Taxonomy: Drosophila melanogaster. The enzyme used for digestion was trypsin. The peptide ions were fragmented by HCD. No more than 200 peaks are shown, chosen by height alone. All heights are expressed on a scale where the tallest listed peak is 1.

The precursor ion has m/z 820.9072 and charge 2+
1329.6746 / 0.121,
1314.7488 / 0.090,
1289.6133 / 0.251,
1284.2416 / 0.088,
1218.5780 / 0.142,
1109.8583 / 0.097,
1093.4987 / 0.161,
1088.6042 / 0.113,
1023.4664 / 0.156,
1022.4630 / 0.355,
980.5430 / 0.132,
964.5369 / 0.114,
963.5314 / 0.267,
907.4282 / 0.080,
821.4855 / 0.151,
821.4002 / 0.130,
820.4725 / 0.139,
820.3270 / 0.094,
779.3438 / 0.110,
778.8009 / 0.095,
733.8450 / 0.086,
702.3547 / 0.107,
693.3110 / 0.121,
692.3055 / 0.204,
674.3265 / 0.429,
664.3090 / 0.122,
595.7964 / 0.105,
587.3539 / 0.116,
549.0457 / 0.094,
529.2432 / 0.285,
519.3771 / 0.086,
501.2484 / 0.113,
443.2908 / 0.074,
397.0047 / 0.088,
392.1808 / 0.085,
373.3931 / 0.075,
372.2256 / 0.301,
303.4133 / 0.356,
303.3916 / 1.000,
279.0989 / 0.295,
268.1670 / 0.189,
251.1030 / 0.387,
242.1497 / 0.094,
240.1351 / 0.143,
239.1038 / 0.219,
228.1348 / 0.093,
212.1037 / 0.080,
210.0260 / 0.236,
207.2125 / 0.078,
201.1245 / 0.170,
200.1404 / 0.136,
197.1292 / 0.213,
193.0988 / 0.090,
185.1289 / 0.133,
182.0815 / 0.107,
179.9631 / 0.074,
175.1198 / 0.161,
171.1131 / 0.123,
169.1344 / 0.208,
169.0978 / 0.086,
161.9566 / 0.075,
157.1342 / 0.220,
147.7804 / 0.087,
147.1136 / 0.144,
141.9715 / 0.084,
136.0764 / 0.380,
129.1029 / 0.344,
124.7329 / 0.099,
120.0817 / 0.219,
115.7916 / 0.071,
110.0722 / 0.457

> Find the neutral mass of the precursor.
Taking the proton mass 1.00728 off the m/z and then multiplying by 2 gives 1639.800 Da.

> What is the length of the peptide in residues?
14 amino acid residues.

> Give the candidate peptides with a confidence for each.
DYLHYSKDPVAIGY (0.99)

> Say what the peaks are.
110.0722 -> imm(H) | 136.0764 -> imm(Y) | 182.0815 -> y1 | 239.1038 -> y2 | 242.1497 -> internal AIG | 251.1030 -> a2 | 268.1670 -> internal PVA | 279.0989 -> b2 | 392.1808 -> b3 | 501.2484 -> a4 | 529.2432 -> b4 | 664.3090 -> a5 | 692.3055 -> b5 | 693.3110 -> b5 13C | 779.3438 -> b6 | 907.4282 -> b7 | 1022.4630 -> b8 | 1023.4664 -> b8 13C | 1218.5780 -> b10 | 1289.6133 -> b11

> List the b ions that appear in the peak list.
b2, b3, b4, b5, b6, b7, b8, b10 and b11.

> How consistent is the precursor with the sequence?
Referenced to the computed m/z of 820.9014, the error is +7.1 ppm.

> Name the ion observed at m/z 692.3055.
The annotation at m/z 692.3055 is b5, which stands for the first 5 residues (DYLHY), charge 1+.

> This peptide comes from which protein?
D-2-hydroxyglutarate dehydrogenase, mitochondrial (CG3835, A0A0F6QCQ6), residues 499 to 512; the same sequence is also encoded elsewhere (other genes: 1).